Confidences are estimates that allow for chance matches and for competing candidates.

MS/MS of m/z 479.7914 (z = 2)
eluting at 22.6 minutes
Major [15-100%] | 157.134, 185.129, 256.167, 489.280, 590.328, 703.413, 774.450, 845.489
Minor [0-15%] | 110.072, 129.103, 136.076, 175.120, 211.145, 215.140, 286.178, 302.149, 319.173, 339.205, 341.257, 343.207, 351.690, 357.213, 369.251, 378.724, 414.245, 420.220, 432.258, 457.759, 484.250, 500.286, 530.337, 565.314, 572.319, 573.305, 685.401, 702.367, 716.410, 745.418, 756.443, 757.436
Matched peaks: {"y1 +R": 175.120, "y3 +GS": 319.173, "y4 +L": 432.258, "y5 +G": 489.280, "y6 +T": 590.328, "y7 +L": 703.413, "y8 +A": 774.450, "y9 +A": 845.489, "b2 +LA": 185.129, "b3 +A": 256.167, "b4 +L": 369.251, "y3-NH3": 302.149, "y4-H2O": 414.245, "y6-H2O": 572.319, "y6-NH3": 573.305, "y7-H2O": 685.401, "y7-H2O++": 343.207, "y8-H2O": 756.443, "y8-H2O++": 378.724, "a2": 157.134, "a4": 341.257, "internal LT": 215.140, "internal ALT": 286.178, "internal AALT": 357.213}
Rank 1: LAALTGLGSR - 99%
Modifications: none
Elemental formula: C41H75N13O13
Explained intensity: 90%
Bonds covered: 8 of 9
Source protein: Glycosyl transferase, group 2 family protein (DVU_2059, Q72AD8)

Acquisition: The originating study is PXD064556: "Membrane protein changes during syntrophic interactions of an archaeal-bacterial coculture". Organisms in this study: Nitratidesulfovibrio vulgaris str. Hildenborough and Methanococcus maripaludis S2. Sample details: material: whole cells; medium: CCMA medium, anaerobic, 37 °C; time: stationary phase. Proteolysis: trypsin. Tandem mass spectra were obtained on Orbitrap Exploris 480 by means of HCD fragmentation.